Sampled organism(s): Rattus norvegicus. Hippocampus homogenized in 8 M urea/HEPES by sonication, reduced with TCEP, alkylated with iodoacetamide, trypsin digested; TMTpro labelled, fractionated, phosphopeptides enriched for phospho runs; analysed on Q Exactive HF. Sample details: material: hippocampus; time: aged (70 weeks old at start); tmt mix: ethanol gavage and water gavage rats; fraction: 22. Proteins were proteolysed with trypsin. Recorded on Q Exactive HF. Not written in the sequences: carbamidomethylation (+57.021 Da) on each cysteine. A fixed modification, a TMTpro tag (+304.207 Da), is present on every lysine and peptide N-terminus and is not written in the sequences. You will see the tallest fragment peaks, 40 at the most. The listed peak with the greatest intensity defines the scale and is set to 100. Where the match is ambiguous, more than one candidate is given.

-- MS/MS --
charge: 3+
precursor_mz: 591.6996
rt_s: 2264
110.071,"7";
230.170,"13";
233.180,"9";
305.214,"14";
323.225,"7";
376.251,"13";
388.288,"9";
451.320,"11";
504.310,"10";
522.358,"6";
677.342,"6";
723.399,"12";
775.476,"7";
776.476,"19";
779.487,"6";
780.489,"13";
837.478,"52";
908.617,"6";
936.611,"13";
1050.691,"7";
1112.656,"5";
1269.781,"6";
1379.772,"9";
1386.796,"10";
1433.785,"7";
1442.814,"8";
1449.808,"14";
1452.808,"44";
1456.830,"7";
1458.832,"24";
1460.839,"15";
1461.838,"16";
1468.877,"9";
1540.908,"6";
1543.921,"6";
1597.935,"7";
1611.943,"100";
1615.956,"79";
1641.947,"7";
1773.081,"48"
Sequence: AQKPW(+31.99)AK
ID confidence: fairly confident, 90%
Mods: dioxidation on W5 | Molecular formula: C63[13C]21H136N14[15N]6O20 | Theoretical neutral mass: 1772.0766 Da | Precursor error: +0.2 ppm | Bonds covered: 5 of 6 | Measured neutral mass: 1772.077 Da
Explained peaks:
mz,ion
837.478,y4
1773.081,p
305.214,tag ion
936.611,b3
376.251,b1
723.399,y3-NH3
451.320,y1
504.310,b2
1269.781,y5
908.617,a3
522.358,y2